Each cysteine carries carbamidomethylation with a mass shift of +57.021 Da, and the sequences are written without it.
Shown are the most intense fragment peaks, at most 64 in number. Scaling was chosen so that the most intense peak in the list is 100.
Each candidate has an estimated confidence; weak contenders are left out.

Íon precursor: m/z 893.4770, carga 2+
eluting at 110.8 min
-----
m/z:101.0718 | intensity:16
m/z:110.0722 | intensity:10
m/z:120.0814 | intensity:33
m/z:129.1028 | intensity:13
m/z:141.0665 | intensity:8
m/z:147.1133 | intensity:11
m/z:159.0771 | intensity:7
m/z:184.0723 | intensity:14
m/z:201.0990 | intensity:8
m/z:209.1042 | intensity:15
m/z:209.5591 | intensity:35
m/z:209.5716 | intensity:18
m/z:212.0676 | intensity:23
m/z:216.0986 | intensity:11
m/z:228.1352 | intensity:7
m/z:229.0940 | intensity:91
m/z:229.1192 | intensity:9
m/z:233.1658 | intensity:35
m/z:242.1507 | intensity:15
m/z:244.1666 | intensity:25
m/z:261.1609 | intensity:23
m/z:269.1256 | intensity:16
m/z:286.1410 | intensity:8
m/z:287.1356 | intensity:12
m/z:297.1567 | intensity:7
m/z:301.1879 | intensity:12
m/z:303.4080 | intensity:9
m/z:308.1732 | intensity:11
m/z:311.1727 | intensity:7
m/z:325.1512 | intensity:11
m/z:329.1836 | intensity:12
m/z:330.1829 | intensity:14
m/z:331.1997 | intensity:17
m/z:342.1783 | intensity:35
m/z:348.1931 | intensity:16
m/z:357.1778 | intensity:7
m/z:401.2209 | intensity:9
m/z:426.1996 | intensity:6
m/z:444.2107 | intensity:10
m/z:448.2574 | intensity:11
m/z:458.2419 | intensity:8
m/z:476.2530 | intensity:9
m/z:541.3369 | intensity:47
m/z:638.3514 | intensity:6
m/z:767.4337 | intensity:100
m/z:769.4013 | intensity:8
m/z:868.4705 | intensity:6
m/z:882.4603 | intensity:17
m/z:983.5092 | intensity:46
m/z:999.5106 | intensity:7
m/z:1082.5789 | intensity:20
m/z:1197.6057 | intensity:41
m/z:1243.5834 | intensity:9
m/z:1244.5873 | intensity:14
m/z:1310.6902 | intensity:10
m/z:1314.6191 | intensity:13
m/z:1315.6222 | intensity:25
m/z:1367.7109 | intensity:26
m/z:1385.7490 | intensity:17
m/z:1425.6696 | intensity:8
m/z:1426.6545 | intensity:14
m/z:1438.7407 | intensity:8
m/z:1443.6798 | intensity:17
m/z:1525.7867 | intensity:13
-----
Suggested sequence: IFSAGLDVTDPEPLSPK, 0.90
Modified residues: none; Formula: C81H128N18O27; Calculated mass: 1784.9196 Da; Precursor error: +11.1 ppm; Backbone bonds with an ion: 13 of 16; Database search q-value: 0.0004
Fragment annotation: y7 767.4337; y5 541.3369; y9 983.5092; y11 1197.6057; a2 233.1658; imm(F) 120.0814; y13 1367.7109; y2 244.1666; b2 261.1609; y10 1082.5789; y8 882.4603; y3 331.1997; b3 348.1931; AGL internal 242.1507; b3-H2O 330.1829; y1-H2O 129.1028; y15 1525.7867; SAGL internal 329.1836; SAG internal 216.0986; y1 147.1133; a5 448.2574; y12 1310.6902; LD internal 229.1192; b4-H2O 401.2209; b5 476.2530; GLD internal 286.1410; SA-H2O internal 141.0665; y14 1438.7407; b5-H2O 458.2419; AGLD internal 357.1778; SA internal 159.0771

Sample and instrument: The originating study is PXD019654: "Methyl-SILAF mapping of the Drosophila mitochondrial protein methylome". Sample origin: Drosophila melanogaster. Cleaved with trypsin. Fragmentation technique: HCD.